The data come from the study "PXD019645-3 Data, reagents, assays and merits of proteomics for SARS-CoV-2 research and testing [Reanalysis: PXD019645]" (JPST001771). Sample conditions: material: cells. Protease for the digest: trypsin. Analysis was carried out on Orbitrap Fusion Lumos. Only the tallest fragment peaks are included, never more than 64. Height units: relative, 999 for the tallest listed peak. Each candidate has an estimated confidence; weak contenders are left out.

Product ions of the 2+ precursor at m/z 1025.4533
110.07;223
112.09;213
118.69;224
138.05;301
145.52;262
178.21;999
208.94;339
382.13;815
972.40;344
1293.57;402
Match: EDHLVYADEESSNITDGR 60%; alternatively other 40%
Measured neutral mass: 2048.892 Da
Identified fragments: 110.07 = H immonium, 112.09 = R-NH3 immonium, 382.13 = b(3), 1293.57 = y(12)